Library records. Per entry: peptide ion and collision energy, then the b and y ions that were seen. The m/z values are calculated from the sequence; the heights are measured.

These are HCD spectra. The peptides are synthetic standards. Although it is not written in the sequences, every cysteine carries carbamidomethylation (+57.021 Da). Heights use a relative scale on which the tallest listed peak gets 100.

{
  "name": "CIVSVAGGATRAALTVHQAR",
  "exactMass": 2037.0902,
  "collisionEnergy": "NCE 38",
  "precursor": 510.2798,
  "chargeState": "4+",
  "peakList": [[175.119,19,"y1"],[256.140,5,"y4²⁺"],[274.122,25,"b2"],[356.198,1,"y6²⁺"],[373.190,3,"b3"],[374.215,8,"y3"],[451.257,1,"y13³⁺"],[493.943,2,"y15³⁺"],[511.274,17,"y4"],[610.342,8,"y5"],[676.381,10,"y13²⁺"],[704.892,54,"y14²⁺"],[711.390,9,"y6"],[740.411,100,"y15²⁺"],[789.945,14,"y16²⁺"],[824.474,6,"y7"],[833.461,46,"y17²⁺"],[895.511,3,"y8"],[966.548,2,"y9"]]
}

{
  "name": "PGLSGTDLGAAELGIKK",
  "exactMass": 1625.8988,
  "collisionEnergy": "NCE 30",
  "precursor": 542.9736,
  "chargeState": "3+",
  "peakList": [[147.113,53,"y1"],[155.081,33,"b2"],[268.166,21,"b3"],[275.208,22,"y2"],[279.702,5,"y5²⁺"],[355.198,8,"b4"],[379.742,16,"y7²⁺"],[415.261,15,"y8²⁺"],[443.771,21,"y9²⁺"],[445.313,32,"y4"],[500.314,21,"y10²⁺"],[558.397,33,"y5"],[628.294,100,"b7"],[636.862,19,"y13²⁺"],[680.378,38,"y14²⁺"],[687.440,28,"y6"],[736.920,20,"y15²⁺"],[741.378,8,"b8"],[758.477,45,"y7"],[765.430,52,"y16²⁺"],[798.399,25,"b9"],[829.514,23,"y8"],[869.436,19,"b10"],[886.536,66,"y9"],[1069.516,13,"b12"]]
}

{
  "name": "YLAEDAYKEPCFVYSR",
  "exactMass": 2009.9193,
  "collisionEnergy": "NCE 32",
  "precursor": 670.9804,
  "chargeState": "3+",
  "peakList": [[175.119,17,"y1"],[262.151,3,"y2"],[277.155,49,"b2"],[348.192,10,"b3"],[425.214,17,"y3"],[464.721,11,"y7²⁺"],[524.283,9,"y4"],[592.261,3,"b5"],[593.290,15,"y9²⁺"],[671.351,100,"y5"],[674.821,6,"y10²⁺"],[710.340,9,"y11²⁺"],[767.853,17,"y12²⁺"],[831.382,9,"y6"],[832.375,19,"y13²⁺"],[867.893,62,"y14²⁺"],[924.435,11,"y15²⁺"],[928.435,80,"y7"],[1057.477,34,"y8"],[1083.499,4,"b9"],[1185.572,17,"y9"],[1348.635,6,"y10"]]
}

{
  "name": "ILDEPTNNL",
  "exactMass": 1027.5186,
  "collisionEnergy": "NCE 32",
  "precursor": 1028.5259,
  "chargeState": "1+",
  "peakList": [[227.175,16,"b2"],[246.145,8,"y2"],[342.202,32,"b3"],[360.188,11,"y3"],[461.235,7,"y4"],[471.245,13,"b4"],[558.288,100,"y5"],[687.331,3,"y6"],[783.388,2,"b7"],[897.431,3,"b8"]]
}

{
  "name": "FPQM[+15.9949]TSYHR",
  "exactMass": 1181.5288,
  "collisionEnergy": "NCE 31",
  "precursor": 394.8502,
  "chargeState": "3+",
  "peakList": [[156.593,15,"y2²⁺"],[175.119,81,"y1"],[238.124,12,"y3²⁺"],[245.128,6,"b2"],[281.640,14,"y4²⁺"],[312.178,100,"y2"],[332.164,8,"y5²⁺"],[405.682,7,"y6²⁺"],[469.711,11,"y7²⁺"],[475.241,93,"y3"],[518.237,32,"y8²⁺"],[520.222,3,"b4"],[562.273,66,"y4"],[663.321,73,"y5"],[810.356,37,"y6"],[938.415,10,"y7"]]
}

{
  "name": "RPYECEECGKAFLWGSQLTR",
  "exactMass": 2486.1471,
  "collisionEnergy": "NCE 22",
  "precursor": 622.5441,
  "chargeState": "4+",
  "peakList": [[175.119,3,"y1"],[254.161,4,"b2"],[259.158,4,"y4²⁺"],[276.167,11,"y2"],[302.674,10,"y5²⁺"],[331.185,11,"y6²⁺"],[353.652,1,"b5²⁺"],[389.251,26,"y3"],[417.224,3,"b3"],[418.174,5,"b6²⁺"],[424.225,23,"y7²⁺"],[437.182,1,"b10³⁺"],[480.767,2,"y8²⁺"],[482.695,8,"b7²⁺"],[509.883,1,"b12³⁺"],[517.309,20,"y4"],[546.267,4,"b4"],[547.578,2,"b13³⁺"],[562.710,3,"b8²⁺"],[604.341,27,"y5"],[609.604,12,"b14³⁺"],[628.612,7,"b15³⁺"],[647.970,1,"y16³⁺"],[655.269,2,"b10²⁺"],[657.622,5,"b16³⁺"],[661.363,72,"y6"],[682.378,4,"y12²⁺"],[690.787,8,"b11²⁺"],[706.298,4,"b5"],[738.003,3,"b18³⁺"],[762.393,12,"y13²⁺"],[764.321,31,"b12²⁺"],[820.863,100,"b13²⁺"],[826.914,6,"y14²⁺"],[835.340,6,"b6"],[847.442,14,"y7"],[891.436,2,"y15²⁺"],[913.903,19,"b14²⁺"],[942.414,14,"b15²⁺"],[960.526,1,"y8"],[964.383,5,"b7"],[985.930,3,"b16²⁺"],[1049.959,3,"b17²⁺"],[1124.414,3,"b8"],[1181.435,1,"b9"]]
}

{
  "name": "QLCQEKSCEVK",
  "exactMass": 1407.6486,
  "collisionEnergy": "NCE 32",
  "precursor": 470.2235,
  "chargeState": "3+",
  "peakList": [[147.113,99,"y1"],[242.150,15,"b2"],[246.181,47,"y2"],[375.224,12,"y3"],[375.694,21,"y6²⁺"],[440.216,13,"y7²⁺"],[535.254,31,"y4"],[584.260,100,"y9²⁺"],[622.286,76,"y5"],[640.802,18,"y10²⁺"],[750.381,24,"y6"],[879.424,15,"y7"]]
}

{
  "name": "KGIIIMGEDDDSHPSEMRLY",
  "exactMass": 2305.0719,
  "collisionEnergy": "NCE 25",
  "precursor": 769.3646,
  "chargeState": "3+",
  "peakList": [[182.081,28,"y1"],[299.208,14,"b3"],[412.292,18,"b4"],[448.221,16,"y7²⁺"],[516.750,6,"y8²⁺"],[525.376,18,"b5"],[560.266,36,"y9²⁺"],[582.307,10,"y4"],[617.780,6,"y10²⁺"],[656.416,8,"b6"],[675.293,14,"y11²⁺"],[706.330,39,"b13²⁺"],[798.372,10,"b15²⁺"],[798.381,10,"y6"],[825.839,38,"y14²⁺"],[891.359,53,"y15²⁺"],[895.434,100,"y7"],[947.901,43,"y16²⁺"],[1004.443,25,"y17²⁺"],[1089.496,21,"y19²⁺"],[1187.561,13,"b11"]]
}

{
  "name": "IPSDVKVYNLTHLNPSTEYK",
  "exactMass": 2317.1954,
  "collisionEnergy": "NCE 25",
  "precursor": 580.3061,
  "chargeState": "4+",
  "peakList": [[147.113,3,"y1"],[211.144,5,"b2"],[310.176,10,"y2"],[362.679,3,"y6²⁺"],[413.203,2,"b4"],[456.582,2,"b12³⁺"],[476.243,1,"y8²⁺"],[494.277,1,"b13³⁺"],[532.291,6,"b14³⁺"],[540.266,1,"y4"],[544.772,2,"y9²⁺"],[593.653,1,"b16³⁺"],[595.296,3,"y10²⁺"],[602.984,1,"y15³⁺"],[627.298,1,"y5"],[636.007,8,"y16³⁺"],[640.366,1,"b6"],[651.838,1,"y11²⁺"],[670.349,1,"b18³⁺"],[674.349,2,"y17³⁺"],[684.370,6,"b12²⁺"],[703.360,32,"y18³⁺"],[708.859,2,"y12²⁺"],[724.351,11,"y6"],[735.711,100,"y19³⁺"],[740.912,1,"b13²⁺"],[790.391,5,"y13²⁺"],[797.933,2,"b14²⁺"],[838.394,6,"y7"],[839.925,4,"y14²⁺"],[889.975,1,"b16²⁺"],[903.973,1,"y15²⁺"],[951.478,1,"y8"],[953.507,1,"y16²⁺"],[1005.021,1,"b18²⁺"],[1011.021,1,"y17²⁺"],[1016.541,1,"b9"],[1088.537,1,"y9"]]
}

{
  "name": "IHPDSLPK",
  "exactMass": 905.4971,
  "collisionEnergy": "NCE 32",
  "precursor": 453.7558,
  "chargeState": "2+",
  "peakList": [[147.113,7,"y1"],[244.166,70,"y2"],[251.150,87,"b2"],[328.684,2,"y6²⁺"],[357.250,2,"y3"],[397.214,24,"y7²⁺"],[444.282,18,"y4"],[463.230,1,"b4"],[550.262,6,"b5"],[559.309,4,"y5"],[656.361,100,"y6"],[663.346,3,"b6"],[793.420,1,"y7"]]
}

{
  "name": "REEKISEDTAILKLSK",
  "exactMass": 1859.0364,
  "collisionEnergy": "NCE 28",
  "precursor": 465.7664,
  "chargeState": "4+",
  "peakList": [[147.113,23,"y1"],[234.145,28,"y2"],[238.166,8,"y4²⁺"],[272.148,6,"b4²⁺"],[286.151,14,"b2"],[294.708,25,"y5²⁺"],[328.690,50,"b5²⁺"],[347.229,53,"y3"],[351.250,21,"y6²⁺"],[363.512,3,"b9³⁺"],[372.206,8,"b6²⁺"],[386.768,5,"y7²⁺"],[387.191,6,"b10³⁺"],[402.231,3,"y11³⁺"],[415.194,27,"b3"],[436.727,12,"b7²⁺"],[437.292,13,"y8²⁺"],[439.926,8,"y12³⁺"],[475.324,68,"y4"],[482.624,3,"y13³⁺"],[494.241,43,"b8²⁺"],[494.806,18,"y9²⁺"],[525.638,3,"y14³⁺"],[542.974,9,"b14³⁺"],[543.289,100,"b4"],[544.765,35,"b9²⁺"],[559.327,18,"y10²⁺"],[571.984,13,"b15³⁺"],[580.283,91,"b10²⁺"],[588.408,90,"y5"],[602.843,94,"y11²⁺"],[636.825,35,"b11²⁺"],[656.373,11,"b5"],[659.385,10,"y12²⁺"],[693.367,5,"b12²⁺"],[701.492,28,"y6"],[743.405,2,"b6"],[757.415,2,"b13²⁺"],[772.529,9,"y7"],[872.447,3,"b7"],[873.577,6,"y8"],[987.474,4,"b8"],[988.604,7,"y9"],[1159.559,3,"b10"],[1272.643,2,"b11"]]
}